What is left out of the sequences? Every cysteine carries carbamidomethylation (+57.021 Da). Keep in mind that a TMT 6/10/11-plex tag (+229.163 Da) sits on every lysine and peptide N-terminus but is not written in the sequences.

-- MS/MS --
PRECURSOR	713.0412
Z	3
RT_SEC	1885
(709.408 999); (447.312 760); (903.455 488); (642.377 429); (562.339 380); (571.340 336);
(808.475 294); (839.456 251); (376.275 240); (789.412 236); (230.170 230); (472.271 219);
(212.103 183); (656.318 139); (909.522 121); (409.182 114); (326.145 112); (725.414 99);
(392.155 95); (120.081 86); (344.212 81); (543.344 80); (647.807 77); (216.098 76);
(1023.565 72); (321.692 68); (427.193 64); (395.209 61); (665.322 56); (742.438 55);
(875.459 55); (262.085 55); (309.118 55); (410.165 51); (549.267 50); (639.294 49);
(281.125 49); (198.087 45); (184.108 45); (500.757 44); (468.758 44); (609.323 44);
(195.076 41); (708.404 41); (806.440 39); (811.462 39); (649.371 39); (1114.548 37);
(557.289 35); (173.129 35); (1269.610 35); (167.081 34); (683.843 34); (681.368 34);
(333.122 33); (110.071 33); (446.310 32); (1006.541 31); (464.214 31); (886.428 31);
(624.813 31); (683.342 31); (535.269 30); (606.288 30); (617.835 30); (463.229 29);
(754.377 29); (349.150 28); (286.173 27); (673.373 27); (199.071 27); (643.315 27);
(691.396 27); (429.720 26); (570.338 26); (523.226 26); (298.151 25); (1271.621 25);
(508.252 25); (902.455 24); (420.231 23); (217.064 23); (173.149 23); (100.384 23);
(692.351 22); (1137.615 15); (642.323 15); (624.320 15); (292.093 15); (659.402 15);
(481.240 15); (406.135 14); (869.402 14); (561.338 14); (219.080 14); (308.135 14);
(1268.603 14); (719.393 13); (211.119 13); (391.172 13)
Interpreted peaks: 376.275 y1 +K, 447.312 y2 +A, 562.339 y3 +D, 709.408 y4 +F, 808.475 y5 +V, 909.522 y6 +T, 1023.565 y7 +N, 1137.615 y8 +N, 617.835 y9^2 +P, 344.212 b1 +N, 472.271 b2 +Q, 571.340 b3 +V, 642.377 b4 +A, 789.412 b5 +M(+15.99), 903.455 b6 +N, 1114.548 b8 +PN, 691.396 y4-H2O, 1006.541 y7-NH3, 609.323 y9-NH3^2, 725.414 b5-CH4SO, 839.456 b6-CH4SO, 886.428 b6-NH3, 543.344 a3, 875.459 a6, 184.108 NP-CO internal, 198.087 NT-H2O internal, 212.103 NP internal, 216.098 NT internal, 219.080 AM(+15.99) internal, 262.085 M(+15.99)N internal, 326.145 NPN internal, 333.122 AM(+15.99)N internal, 427.193 PNNT internal, 120.081 F immonium, 230.170 tag ion
Interpretation: NQVAM(+15.99)NPNNTVFDAK (confidence 0.99)
Modified residues: oxidation on M5 | Chemical formula: C86[13C]8H151N23[15N]2O29S | Mass error: -1.0 ppm | Matched intensity: 73% | Bond coverage: 14 of 14 | Protein: Heat shock 70 kDa protein cognate 4 (HSP70, B5AMI7) | Position in protein: 57-71 | Precursor neutral mass: 2136.102 Da | Order taken from the database: none

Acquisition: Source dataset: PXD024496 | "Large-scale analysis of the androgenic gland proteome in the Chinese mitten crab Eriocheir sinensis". organism=Eriocheir sinensis. Proteome profiling of the androgenic gland of the Chinese mitten crab, part of a genome project that combined multiple omics to study sexual development. Androgenic gland samples from three crabs were analysed with no experimental groups. Sample details: material: androgenic gland. Peptides were generated by digestion with trypsin. Precursors were fragmented using HCD; instrument: Q Exactive HF.